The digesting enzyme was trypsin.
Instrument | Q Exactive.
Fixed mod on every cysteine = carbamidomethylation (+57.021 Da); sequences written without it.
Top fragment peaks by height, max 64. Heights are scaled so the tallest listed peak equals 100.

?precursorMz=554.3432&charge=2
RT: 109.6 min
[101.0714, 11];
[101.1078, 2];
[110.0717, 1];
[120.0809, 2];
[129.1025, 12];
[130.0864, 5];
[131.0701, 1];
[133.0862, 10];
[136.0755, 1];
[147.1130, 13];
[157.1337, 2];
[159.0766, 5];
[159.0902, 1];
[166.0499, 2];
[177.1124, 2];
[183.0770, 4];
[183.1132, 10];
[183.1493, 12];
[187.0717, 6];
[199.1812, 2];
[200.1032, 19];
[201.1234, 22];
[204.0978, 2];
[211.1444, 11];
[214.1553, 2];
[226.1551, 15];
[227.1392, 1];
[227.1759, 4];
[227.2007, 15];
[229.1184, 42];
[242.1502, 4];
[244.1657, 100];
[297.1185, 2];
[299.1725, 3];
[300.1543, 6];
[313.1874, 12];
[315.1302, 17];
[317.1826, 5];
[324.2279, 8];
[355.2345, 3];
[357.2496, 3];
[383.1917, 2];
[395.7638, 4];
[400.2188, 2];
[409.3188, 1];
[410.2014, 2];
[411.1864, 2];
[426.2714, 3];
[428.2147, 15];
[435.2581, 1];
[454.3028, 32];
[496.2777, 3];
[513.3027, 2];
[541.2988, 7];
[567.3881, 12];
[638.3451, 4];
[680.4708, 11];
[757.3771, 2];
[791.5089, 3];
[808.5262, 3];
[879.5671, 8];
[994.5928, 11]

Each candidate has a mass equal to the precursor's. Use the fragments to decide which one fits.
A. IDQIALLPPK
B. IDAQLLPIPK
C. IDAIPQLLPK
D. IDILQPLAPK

Select B (IDAQLLPIPK).

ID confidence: almost certain, 99%
Identified fragments: 244.17 is y2 | 229.12 is b2 | 454.30 is y4 | 201.12 is a2 | 200.10 is int AQ | 315.13 is int DAQ | 428.21 is b4 | 226.16 is y2-H2O | 147.11 is y1 | 183.15 is int LP-CO | 129.10 is y1-H2O | 567.39 is y5 | 313.19 is int AQL | 680.47 is y6 | 211.14 is int LP | 101.07 is Q immonium | 994.59 is y9 | 879.57 is y8 | 324.23 is int LLP | 541.30 is b5 | 187.07 is int DA | 300.15 is b3 | 159.08 is int DA-CO | 130.09 is y1-NH3 | 242.15 is int QL | 227.18 is int LL | 357.25 is y3 | 791.51 is y7-NH3 | 355.23 is int QLL | 426.27 is int AQLL | 808.53 is y7 | 410.20 is b4-H2O | 101.11 is K immonium | 214.16 is int QL-CO | 199.18 is int LL-CO | 411.19 is b4-NH3 | 400.22 is a4 | 513.30 is a5 | 227.14 is y2-NH3